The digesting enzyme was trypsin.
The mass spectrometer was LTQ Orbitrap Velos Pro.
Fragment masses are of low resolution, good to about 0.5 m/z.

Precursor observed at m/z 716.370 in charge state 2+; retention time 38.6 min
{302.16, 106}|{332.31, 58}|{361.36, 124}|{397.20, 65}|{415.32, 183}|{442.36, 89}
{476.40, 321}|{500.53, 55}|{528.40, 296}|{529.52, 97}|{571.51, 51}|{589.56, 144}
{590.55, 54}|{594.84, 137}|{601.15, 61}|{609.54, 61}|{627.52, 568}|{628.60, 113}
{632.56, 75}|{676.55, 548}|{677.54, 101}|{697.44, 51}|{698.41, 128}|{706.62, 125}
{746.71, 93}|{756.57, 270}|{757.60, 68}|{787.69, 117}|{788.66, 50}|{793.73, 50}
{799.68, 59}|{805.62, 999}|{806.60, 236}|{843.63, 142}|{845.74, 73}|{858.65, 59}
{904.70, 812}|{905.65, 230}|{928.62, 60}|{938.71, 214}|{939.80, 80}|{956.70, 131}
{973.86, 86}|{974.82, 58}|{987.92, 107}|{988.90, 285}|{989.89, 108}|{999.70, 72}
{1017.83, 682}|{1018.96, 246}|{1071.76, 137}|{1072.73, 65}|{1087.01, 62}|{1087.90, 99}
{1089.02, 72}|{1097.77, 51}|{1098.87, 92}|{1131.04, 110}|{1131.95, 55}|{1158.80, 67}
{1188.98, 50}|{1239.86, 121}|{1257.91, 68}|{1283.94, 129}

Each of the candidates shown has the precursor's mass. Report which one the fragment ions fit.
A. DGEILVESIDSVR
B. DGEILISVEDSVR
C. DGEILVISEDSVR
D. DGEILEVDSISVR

DGEILVESIDSVR, labeled A.

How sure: 0.99
Marked peaks: 302.16 b3; 361.36 y3; 415.32 b4; 476.40 y4; 528.40 b5; 529.52 b5 iso1; 571.51 y5-H2O; 589.56 y5; 590.55 y5 iso1; 609.54 b6-H2O; 627.52 b6; 628.60 b6 iso1; 676.55 y6; 677.54 y6 iso1; 756.57 b7; 757.60 b7 iso1; 805.62 y7; 806.60 y7 iso1; 843.63 b8; 904.70 y8; 905.65 y8 iso1; 928.62 a9; 938.71 b9-H2O; 939.80 b9-H2O iso1; 956.70 b9; 999.70 y9-H2O; 1017.83 y9; 1018.96 y9 iso1; 1071.76 b10; 1072.73 b10 iso1; 1158.80 b11; 1239.86 b12-H2O; 1257.91 b12